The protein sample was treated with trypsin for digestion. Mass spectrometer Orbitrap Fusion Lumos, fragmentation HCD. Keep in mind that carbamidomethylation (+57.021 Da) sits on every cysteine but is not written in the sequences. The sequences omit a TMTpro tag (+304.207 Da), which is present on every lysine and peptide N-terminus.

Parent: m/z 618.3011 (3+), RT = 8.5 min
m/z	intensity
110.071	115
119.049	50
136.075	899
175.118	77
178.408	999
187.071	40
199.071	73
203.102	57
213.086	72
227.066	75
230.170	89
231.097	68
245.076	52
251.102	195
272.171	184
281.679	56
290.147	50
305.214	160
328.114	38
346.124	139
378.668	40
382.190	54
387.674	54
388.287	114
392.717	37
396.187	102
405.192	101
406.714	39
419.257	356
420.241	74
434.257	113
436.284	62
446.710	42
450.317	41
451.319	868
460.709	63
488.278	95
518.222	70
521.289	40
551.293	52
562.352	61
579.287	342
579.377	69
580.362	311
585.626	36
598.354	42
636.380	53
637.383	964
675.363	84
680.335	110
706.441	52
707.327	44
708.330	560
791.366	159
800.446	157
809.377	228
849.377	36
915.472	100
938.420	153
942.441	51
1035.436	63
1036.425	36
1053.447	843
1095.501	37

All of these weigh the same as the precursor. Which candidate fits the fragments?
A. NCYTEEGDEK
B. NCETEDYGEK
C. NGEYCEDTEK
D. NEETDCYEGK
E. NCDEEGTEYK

The answer is B, NCETEDYGEK. How many b and y ions match? 4 for A, 11 for B, 3 for C, 5 for D and 3 for E.

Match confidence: 99%
Fragment annotation: 637.383 (y3), 136.075 (imm(Y)), 451.319 (y1), 1053.447 (b6), 708.330 (b3), 419.257 (b1), 579.287 (b2), 580.362 (y2), 809.377 (b4), 305.214 (intact tag), 791.366 (b4-H2O), 800.446 (y4), 938.420 (b5), 346.124 (int. TED), 680.335 (a3), 915.472 (y5), 227.066 (int. ED-H2O), 213.086 (int. ET-H2O), 231.097 (int. ET), 1035.436 (b6-H2O), 562.352 (y2-H2O), 203.102 (int. ET-CO), 281.679 (y2-H2O^2), 245.076 (int. ED), 551.293 (a2), 187.071 (int. GE), 328.114 (int. TED-H2O), 1036.425 (b6-NH3)